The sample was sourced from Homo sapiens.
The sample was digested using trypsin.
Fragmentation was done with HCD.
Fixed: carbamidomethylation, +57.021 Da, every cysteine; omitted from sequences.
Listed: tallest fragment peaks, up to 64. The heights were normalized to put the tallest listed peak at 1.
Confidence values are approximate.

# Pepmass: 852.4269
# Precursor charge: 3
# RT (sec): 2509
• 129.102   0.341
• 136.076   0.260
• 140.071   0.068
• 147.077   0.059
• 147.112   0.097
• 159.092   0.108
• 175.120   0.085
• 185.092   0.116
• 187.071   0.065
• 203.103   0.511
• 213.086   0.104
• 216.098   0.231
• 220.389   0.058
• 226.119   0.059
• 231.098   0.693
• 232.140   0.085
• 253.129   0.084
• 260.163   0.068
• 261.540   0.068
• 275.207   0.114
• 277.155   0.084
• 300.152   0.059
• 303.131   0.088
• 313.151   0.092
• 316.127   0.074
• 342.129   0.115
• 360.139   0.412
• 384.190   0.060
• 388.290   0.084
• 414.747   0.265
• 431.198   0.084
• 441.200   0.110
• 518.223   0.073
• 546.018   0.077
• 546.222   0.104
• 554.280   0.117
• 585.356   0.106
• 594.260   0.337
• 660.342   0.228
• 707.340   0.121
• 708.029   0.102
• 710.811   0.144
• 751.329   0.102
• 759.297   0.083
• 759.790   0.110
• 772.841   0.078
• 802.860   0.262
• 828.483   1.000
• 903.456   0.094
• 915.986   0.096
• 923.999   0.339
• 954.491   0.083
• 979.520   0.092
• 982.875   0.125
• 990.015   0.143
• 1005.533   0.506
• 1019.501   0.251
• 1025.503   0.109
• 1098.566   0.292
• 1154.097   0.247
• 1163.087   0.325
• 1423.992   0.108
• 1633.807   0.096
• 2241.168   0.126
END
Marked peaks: 147.112 [y1], 275.207 [y2], 388.290 [y3], 828.483 [y7], 414.747 [y7^2], 923.999 [y16^2], 1005.533 [y17^2], 1098.566 [y18^2], 1163.087 [y19^2], 231.098 [b2], 360.139 [b3], 546.222 [b4], 129.102 [y1-H2O], 1154.097 [y19-H2O^2], 213.086 [b2-H2O], 342.129 [b3-H2O], 203.103 [a2], 518.223 [a4], 316.127 [internal-EW], 441.200 [internal-PDEV], 554.280 [internal-PDEVI], 136.076 [imm Y], 159.092 [imm W]
Assignment: TEEWYGTQYKQEAIPDEVIKK
Posterior probability: 90%
Alternatives: n/a
Mods: none
Theoretical neutral mass: 2554.2591 Da
Error: -0.1 ppm
Share of listed intensity explained: 58%
Backbone bonds with an ion: 8 of 20
Taxon: Homo sapiens
Neutral mass: 2554.259 Da